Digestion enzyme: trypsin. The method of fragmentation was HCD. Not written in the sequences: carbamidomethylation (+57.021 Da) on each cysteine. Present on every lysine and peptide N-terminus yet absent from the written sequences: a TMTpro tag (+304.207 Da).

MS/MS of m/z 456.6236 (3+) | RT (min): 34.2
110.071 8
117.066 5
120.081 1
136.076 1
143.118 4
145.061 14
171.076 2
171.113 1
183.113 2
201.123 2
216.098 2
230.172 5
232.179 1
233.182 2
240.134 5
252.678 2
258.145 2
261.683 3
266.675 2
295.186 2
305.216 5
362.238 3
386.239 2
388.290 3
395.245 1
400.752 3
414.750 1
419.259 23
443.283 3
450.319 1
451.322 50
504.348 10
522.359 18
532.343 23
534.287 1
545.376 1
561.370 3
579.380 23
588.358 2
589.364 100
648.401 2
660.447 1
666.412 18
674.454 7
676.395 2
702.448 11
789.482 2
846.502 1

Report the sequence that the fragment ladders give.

A precursor at m/z 456.6236 with charge 3+ means a neutral mass of 1366.849 Da.

y ions: C-terminus first, starting mass water plus a proton (19.018):
y1 451.322: +432.304 = K(+304.21)
y2 522.359: +71.037 = A
y3 579.380: +57.021 = G
y4 666.412: +87.032 = S
Whole peptide (MH+) minus the last y ion: 701.44 = unidentified residues

With a proton (1.007) as the starting point, the b ladder from the N-terminus reads:
b1 362.238: +361.231 = G with the terminal +304.21
b2 419.259: +57.021 = G
b3 532.343: +113.084 = L/I
b4 589.364: +57.021 = G
b5 702.448: +113.084 = L/I
b6 789.482: +87.034 = S
b7 846.502: +57.020 = G
The whole peptide (MH+ - H2O) lies 503.34 above the last b ion, matching a gap, perhaps A + K(+304.21)

With a calculated mass of 1366.843 Da, GGLGLSGAK is the matched peptide. The masses do not tell L from I, so that choice is not read from the ladders.

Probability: 0.99
Assigned peaks: 589.36 (b4), 451.32 (y1), 532.34 (b3), 579.38 (y3), 419.26 (b2), 522.36 (y2), 666.41 (y4), 145.06 (internal SG), 702.45 (b5), 504.35 (a3), 674.45 (a5), 305.22 (intact tag), 240.13 (internal GLS-H2O), 117.07 (internal SG-CO), 143.12 (internal GL-CO), 261.68 (y2^2), 561.37 (y3-H2O), 362.24 (b1), 183.11 (internal LS-H2O), 201.12 (internal LS), 648.40 (y4-H2O), 216.10 (internal SGA), 258.15 (internal GLS), 789.48 (b6), 846.50 (b7), 171.11 (internal GL)